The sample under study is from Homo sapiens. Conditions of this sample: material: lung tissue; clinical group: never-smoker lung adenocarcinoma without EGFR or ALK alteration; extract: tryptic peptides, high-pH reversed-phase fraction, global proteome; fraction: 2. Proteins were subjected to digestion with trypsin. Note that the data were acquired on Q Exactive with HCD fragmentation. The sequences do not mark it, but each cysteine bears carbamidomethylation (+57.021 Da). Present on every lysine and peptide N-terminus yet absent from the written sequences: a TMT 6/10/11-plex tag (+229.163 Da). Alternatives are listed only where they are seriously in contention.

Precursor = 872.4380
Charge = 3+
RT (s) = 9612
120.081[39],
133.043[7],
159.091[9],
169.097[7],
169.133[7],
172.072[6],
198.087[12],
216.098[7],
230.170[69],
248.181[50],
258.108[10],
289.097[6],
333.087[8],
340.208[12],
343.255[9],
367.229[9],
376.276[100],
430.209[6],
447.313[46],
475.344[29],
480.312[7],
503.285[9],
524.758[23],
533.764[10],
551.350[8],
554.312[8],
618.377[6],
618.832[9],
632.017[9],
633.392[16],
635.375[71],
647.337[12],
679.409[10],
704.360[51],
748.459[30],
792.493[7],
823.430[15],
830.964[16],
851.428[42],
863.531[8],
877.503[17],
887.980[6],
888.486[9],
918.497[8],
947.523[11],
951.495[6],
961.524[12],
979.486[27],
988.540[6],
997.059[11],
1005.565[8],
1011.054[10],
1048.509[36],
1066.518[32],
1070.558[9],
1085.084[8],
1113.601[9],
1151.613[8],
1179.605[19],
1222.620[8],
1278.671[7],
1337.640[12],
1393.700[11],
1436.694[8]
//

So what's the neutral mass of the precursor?
The expression (m/z − 1.00728) × 3 evaluates to 2614.292 Da.

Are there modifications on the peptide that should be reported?
Yes: deamidation on N11.

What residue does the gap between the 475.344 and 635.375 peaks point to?
The match is cysteine (C) with carbamidomethylation: gap 160.031, residue mass 160.031.

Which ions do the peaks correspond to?
376.276 [y1+], 475.344 [y2+], 635.375 [y3+], 748.459 [y4+], 877.503 [y5+], 1005.565 [y6+], 1222.620 [y8+], 1337.640 [y9+], 343.255 [b1+], 503.285 [b2+], 647.337 [b4+], 704.360 [b5+], 851.428 [b6+], 979.486 [b7+], 1066.518 [b8+], 1179.605 [b9+], 1278.671 [b10+], 1393.700 [b11+], 988.540 [y6-NH3+], 1048.509 [b8-H2O+], 823.430 [a6+], 951.495 [a7+], 1151.613 [a9+], 198.087 [int. QS-H2O], 216.098 [int. QS], 258.108 [int. QE], 289.097 [int. CQ], 333.087 [int. N(deam)GC], 120.081 [Imm-F], 133.043 [Imm-C(cam)], 230.170 [intact tag]

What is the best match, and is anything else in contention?
LCGSGFQSIVN(deam)GCQEICVK (confidence 0.99)

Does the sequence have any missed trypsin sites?
No, none.

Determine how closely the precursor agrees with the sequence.
Theory gives m/z 872.4392; the error is then -1.4 ppm.

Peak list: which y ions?
y1, y2, y3, y4, y5, y6, y8 and y9.